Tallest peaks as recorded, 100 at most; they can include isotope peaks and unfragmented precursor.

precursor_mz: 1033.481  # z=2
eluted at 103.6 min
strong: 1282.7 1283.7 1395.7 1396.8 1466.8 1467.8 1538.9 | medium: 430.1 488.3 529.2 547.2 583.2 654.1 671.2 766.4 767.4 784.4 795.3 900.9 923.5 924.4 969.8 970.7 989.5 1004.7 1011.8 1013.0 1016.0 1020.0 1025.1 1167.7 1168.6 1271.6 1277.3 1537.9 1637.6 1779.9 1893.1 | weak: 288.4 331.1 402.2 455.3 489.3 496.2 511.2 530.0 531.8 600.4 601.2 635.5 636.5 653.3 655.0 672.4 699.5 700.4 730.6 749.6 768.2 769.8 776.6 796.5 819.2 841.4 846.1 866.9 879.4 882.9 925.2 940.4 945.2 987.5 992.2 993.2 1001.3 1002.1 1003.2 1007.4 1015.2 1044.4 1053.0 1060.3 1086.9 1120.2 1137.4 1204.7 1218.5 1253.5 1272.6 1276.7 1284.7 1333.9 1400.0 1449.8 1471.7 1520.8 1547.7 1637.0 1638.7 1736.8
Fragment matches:
288.4,y_2
488.3,y_4
635.5,y_5
795.3,y_6
923.5,y_7
1167.7,y_9
1282.7,y_10
1395.7,y_11
1466.8,y_12
1537.9,y_13
1637.0,y_14
819.2,y_14^2
331.1,b_3
430.1,b_4
529.2,b_5
600.4,b_6
671.2,b_7
784.4,b_8
1271.6,b_12
511.2,b_5-18
583.2,b_6-17
653.3,b_7-18
766.4,b_8-18
767.4,b_8-17
1253.5,b_12-18
402.2,a_4
672.4,b_7 M+1
768.2,b_8-17 M+1
796.5,y_6 M+1
924.4,y_7 M+1
1272.6,b_12 M+1
1467.8,y_12 M+1
Plausible peptides:
1. NTDVVAALDDEQC(+57.02)M(+15.99)SIIR	confident, 99%
Modified residues: carbamidomethylation on C13 and oxidation on M14
Formula: C83H140N24O33S2
Calculated monoisotopic mass: 2064.9456 Da
Cleavages seen: 12 of 17
Protein: Trehalase (PAPYR_6111, A0ABQ8UFV5)
Taxon: Paratrimastix pyriformis
Order not shown by the fragments: N1-D3, D10-E11, S15-I16, I17-R18

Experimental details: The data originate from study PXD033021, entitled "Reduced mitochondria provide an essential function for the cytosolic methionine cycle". Origin (species): Paratrimastix pyriformis. The sample: material: cells; tmt channels: differential centrifugation subcellular fractions (LOPIT). Proteins were subjected to digestion with trypsin. Acquisition: CID on Orbitrap Fusion. Expect fragment mass errors of up to 0.5 m/z.